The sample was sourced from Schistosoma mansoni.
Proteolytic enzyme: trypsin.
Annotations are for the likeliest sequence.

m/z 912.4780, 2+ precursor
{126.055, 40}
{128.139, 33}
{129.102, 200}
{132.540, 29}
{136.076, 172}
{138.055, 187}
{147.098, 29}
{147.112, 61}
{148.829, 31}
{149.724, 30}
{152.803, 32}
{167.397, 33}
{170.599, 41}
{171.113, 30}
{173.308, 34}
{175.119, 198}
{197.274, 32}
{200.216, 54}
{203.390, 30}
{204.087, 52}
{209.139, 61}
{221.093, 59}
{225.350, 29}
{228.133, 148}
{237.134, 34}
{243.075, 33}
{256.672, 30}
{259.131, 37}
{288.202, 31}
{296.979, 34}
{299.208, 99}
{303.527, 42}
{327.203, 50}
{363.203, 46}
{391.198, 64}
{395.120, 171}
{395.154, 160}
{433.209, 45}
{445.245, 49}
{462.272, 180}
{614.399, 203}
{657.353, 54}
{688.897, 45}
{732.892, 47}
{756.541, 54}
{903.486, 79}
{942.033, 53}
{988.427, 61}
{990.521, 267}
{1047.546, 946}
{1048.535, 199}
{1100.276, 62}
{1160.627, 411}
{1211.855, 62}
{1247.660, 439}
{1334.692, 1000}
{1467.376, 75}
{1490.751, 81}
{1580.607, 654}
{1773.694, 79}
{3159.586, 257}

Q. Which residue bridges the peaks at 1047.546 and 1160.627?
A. Between the peaks lies a gap of 113.081, matching leucine or isoleucine (L/I), for which the residue mass is 113.084.

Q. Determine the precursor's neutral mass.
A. From (m/z − 1.00728) × 2 we get 1822.941 Da.

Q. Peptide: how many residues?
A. Its length is 18 residues.

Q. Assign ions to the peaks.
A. 1334.69: y13 | 1047.55: y10 | 1247.66: y12 | 1160.63: y11 | 990.52: y9 | 614.40: y5 | 175.12: y1 | 136.08: imm Y | 228.13: internal-VQ | 903.49: y8 | 391.20: b4 | 221.09: b2 | 327.20: internal-VVQ | 363.20: a4 | 288.20: y2 | 171.11: internal-GL

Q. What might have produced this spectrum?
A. YGLGVSSLGSSSDVVQIR
Confidence in the match: 99%

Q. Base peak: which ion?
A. At m/z 1334.692: y13, corresponding to the last 13 residues (SSLGSSSDVVQIR), charge 1+.

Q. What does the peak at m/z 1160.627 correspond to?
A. The annotation at m/z 1160.627 is y11, which stands for the last 11 residues (LGSSSDVVQIR), charge 1+.

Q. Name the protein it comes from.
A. Putative dead box ATP-dependent RNA helicase (A0A3Q0KSW8), residues 15 to 32; number of other genes with the same peptide: 1.